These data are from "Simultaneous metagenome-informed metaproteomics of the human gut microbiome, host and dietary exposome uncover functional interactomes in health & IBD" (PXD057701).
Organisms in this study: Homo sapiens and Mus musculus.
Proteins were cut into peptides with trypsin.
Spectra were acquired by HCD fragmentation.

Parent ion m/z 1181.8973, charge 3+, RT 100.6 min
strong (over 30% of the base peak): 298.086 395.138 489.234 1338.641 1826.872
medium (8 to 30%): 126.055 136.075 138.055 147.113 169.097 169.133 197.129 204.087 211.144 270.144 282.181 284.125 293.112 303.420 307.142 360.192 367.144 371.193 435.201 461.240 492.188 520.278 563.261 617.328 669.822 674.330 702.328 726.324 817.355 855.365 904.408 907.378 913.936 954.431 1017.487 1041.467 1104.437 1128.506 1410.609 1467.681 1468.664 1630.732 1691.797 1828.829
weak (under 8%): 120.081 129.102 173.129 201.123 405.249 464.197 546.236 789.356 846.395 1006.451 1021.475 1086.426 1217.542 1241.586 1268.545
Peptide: C(+39.99)GPPPPIDNGDITSLSLPVYEPLSSVEYQC(+57.02)QK - more likely than not
Measured neutral mass: 3542.670 Da
Ions assigned: 129.102: y(1)-H2O, 136.075: immonium Y, 147.113: y(1), 169.133: int(PV-CO), 173.129: int(SL-CO), 197.129: int(PV), 201.123: int(SL), 211.144: int(PI), 293.112: int(YE), 298.086: b(3), 360.192: int(PVY), 367.144: a(4), 395.138: b(4), 405.249: int(PPPI), 435.201: y(3), 464.197: a(5), 489.234: int(PVYE), 492.188: b(5), 520.278: int(PPPID), 546.236: y(4)-NH3, 563.261: y(4), 617.328: int(PPPPID), 669.822: y(11)²⁺, 674.330: a(7), 702.328: b(7), 726.324: y(5), 789.356: a(8), 817.355: b(8), 855.365: y(6), 913.936: y(15)²⁺, 954.431: y(7), 1041.467: y(8), 1086.426: b(11)-NH3, 1128.506: y(9), 1241.586: y(10), 1338.641: y(11), 1467.681: y(12), 1630.732: y(13), 1826.872: y(15)